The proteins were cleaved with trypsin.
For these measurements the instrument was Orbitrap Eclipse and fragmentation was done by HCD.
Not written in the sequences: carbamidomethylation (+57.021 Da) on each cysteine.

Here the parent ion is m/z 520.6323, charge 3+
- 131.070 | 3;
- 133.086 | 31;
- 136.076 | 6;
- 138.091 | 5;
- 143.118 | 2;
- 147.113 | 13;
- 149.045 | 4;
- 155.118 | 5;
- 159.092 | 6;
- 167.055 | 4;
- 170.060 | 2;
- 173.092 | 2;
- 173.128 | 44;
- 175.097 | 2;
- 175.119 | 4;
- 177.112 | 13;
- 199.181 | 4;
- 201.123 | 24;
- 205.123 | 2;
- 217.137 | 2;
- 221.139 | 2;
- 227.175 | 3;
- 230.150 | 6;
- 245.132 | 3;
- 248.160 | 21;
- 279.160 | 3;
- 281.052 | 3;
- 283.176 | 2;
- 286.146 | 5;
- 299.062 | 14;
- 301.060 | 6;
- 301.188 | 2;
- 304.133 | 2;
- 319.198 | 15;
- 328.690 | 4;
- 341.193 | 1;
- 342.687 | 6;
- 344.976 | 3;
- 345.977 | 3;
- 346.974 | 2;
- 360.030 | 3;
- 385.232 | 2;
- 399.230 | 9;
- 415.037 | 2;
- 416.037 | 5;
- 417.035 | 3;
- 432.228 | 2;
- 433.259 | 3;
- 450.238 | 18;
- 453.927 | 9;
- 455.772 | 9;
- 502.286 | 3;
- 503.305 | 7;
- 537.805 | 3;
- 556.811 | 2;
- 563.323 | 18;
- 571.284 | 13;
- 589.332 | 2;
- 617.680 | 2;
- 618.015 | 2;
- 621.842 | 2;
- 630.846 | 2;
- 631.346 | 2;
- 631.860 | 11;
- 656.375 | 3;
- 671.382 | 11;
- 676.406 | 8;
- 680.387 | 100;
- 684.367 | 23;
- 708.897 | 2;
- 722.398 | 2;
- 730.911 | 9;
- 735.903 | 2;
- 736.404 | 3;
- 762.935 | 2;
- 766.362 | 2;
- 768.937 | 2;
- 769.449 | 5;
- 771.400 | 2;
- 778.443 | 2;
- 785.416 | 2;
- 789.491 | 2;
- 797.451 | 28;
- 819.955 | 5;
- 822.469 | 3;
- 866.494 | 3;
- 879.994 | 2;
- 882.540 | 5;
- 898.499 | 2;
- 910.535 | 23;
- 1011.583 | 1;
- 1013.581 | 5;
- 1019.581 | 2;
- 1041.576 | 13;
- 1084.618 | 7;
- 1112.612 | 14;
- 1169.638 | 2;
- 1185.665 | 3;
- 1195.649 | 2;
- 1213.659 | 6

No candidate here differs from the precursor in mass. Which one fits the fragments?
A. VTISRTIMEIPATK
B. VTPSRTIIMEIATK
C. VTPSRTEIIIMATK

Final answer: C, VTPSRTEIIIMATK. The matched b and y ions number 7 for A, 8 for B and 13 for C.

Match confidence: 99%
Interpreted peaks:
147.11  y(1)
173.09  internal-AT
173.13  a(2)
199.18  internal-II-CO
201.12  b(2)
217.14  internal-IM-CO
227.18  internal-II
230.15  y(2)-H2O
245.13  internal-IM
248.16  y(2)
301.19  y(3)-H2O
304.13  internal-MAT
319.20  y(3)
341.19  internal-PSR
432.23  y(4)-H2O
450.24  y(4)
453.93  y(12)(3+)
563.32  y(5)
571.28  internal-PSRTE
631.86  y(11)(2+)
671.38  y(12)-H2O(2+)
676.41  y(6)
680.39  y(12)(2+)
684.37  internal-PSRTEI
722.40  y(13)-NH3(2+)
730.91  y(13)(2+)
771.40  b(7)
789.49  y(7)
1019.58  y(9)